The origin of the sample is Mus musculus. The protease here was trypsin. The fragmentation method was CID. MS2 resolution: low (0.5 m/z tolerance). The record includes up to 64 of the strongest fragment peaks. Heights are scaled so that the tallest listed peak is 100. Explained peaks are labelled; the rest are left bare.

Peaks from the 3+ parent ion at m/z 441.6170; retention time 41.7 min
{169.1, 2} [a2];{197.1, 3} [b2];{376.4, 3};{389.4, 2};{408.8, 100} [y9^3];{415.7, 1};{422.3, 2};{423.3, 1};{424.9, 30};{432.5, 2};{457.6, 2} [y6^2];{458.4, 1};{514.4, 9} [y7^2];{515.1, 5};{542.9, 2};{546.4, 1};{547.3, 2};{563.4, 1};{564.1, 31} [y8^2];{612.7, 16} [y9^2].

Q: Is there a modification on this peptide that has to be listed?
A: Yes, specifically a TMT 6/10/11-plex tag on K10.

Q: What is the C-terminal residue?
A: K (lysine).

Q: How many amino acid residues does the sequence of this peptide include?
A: Number of residues: 10.

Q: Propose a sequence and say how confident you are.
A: VPVIRPDVAK[TMT6plex] (confidence 99%)

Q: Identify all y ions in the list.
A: y6, y7, y8 and y9.

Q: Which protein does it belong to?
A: Propionyl-CoA carboxylase alpha chain, mitochondrial (Pcca, Q91ZA3), residues 545 to 554.

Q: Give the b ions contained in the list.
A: b2.